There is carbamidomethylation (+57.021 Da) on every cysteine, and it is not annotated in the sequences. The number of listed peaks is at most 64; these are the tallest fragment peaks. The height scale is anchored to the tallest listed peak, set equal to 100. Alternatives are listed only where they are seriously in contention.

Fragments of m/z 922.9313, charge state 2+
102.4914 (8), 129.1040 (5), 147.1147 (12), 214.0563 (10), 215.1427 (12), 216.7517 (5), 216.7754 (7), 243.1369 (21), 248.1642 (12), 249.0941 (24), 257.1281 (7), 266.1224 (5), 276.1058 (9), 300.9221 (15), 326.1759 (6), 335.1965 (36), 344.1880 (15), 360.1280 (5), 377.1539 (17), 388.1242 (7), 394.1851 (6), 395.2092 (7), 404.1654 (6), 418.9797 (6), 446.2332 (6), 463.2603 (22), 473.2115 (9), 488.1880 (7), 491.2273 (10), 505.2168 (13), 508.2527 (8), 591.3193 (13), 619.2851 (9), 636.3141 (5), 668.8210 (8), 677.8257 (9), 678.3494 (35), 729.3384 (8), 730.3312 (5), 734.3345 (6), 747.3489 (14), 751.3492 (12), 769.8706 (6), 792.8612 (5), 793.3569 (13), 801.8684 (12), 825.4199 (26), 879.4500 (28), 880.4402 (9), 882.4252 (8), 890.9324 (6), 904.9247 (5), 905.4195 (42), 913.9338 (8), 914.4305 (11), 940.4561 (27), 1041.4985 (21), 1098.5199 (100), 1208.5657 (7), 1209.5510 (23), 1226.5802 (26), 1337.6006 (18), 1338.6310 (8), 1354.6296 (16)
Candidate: IETM(+15.99)QQGTDFSQQSTK (prob. 0.99)
Modified residues: oxidation on M4 | Calculated mass: 1843.8258 Da | Precursor mass error: +12.0 ppm | Matched intensity: 81% | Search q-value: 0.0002
Identified fragments: 129.10 -> y1-H2O, 147.11 -> y1, 215.14 -> a2, 243.14 -> b2, 248.16 -> y2, 249.09 -> internal TM(+15.99), 257.13 -> internal QQ, 276.11 -> internal M(+15.99)Q, 326.18 -> b3-H2O, 335.20 -> y3, 344.19 -> b3, 377.15 -> internal TM(+15.99)Q, 404.17 -> internal M(+15.99)QQ, 446.23 -> y4-NH3, 463.26 -> y4, 473.21 -> b4-H2O, 491.23 -> b4, 505.22 -> internal TM(+15.99)QQ, 591.32 -> y5, 619.29 -> b5, 668.82 -> y12-H2O²⁺, 677.83 -> y12²⁺, 678.35 -> y6, 729.34 -> b6-H2O, 747.35 -> b6, 751.35 -> y13²⁺, 769.87 -> y14-CH4SO²⁺, 792.86 -> y14-H2O²⁺, 793.36 -> y14-NH3²⁺, 801.87 -> y14²⁺, 825.42 -> y7, 890.93 -> precursor-CH4SO²⁺, 905.42 -> b8, 913.93 -> precursor-H2O²⁺, 914.43 -> precursor-NH3²⁺, 940.46 -> y8, 1041.50 -> y9, 1098.52 -> y10, 1208.57 -> y11-H2O, 1209.55 -> y11-NH3, 1226.58 -> y11, 1337.60 -> y12-NH3, 1354.63 -> y12

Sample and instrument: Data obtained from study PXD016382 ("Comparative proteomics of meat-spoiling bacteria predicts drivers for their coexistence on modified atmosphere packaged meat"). The protein sample was treated with trypsin for digestion. Fragmentation by HCD; spectra measured on Q Exactive HF-X.